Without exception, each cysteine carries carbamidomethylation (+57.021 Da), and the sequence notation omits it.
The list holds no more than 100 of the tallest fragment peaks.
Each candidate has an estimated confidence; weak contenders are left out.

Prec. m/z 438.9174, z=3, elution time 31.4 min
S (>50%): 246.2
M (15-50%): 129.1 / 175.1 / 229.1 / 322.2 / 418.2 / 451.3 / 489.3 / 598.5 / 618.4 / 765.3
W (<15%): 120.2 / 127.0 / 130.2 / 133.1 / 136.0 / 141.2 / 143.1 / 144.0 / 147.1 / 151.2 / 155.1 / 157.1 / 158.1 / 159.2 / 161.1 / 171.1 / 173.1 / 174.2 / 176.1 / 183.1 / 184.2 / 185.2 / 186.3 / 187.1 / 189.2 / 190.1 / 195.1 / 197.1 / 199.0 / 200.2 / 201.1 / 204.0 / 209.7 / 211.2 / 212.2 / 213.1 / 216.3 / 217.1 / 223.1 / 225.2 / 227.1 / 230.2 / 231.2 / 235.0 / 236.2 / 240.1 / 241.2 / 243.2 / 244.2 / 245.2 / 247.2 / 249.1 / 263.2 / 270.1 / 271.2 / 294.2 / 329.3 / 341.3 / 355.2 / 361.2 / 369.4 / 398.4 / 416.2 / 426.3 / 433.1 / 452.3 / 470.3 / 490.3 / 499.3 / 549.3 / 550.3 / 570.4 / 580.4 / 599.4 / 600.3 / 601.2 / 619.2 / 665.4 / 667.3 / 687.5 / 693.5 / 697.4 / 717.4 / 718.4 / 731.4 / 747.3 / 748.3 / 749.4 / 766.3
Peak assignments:
y1-NH3+: 158.1
y1+: 175.1
y2-NH3+: 229.1
y2+: 246.2
b3+: 329.3
y3+: 361.2
y4+: 418.2
precursor-H2O+++: 433.1
y5+: 489.3
y5+ isotope: 490.3
b5+: 499.3
b6+: 598.5
b6+ isotope: 599.4
y6-H2O+: 600.3
y6-H2O+ isotope: 601.2
y6+: 618.4
y6+ isotope: 619.2
b7+: 697.4
y7+: 717.4
Match: TKVGLVVEAGDAR
Confidence: 99%
Mods: none; Precursor error: +0.0 ppm; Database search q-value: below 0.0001; Measured neutral mass: 1313.730 Da; Residues whose order the peaks leave open: T1-V3, G4-L5

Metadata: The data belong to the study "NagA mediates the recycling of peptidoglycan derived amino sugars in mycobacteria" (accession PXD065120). The sample was prepared from Mycolicibacterium smegmatis. Sample details: material: whole cells; medium: Middlebrook 7H9; time: mid-exponential phase (OD600 0.8); genotype: wild type. The protease here was trypsin. The instrument was Orbitrap Fusion. Expect fragment mass errors of up to 0.5 m/z.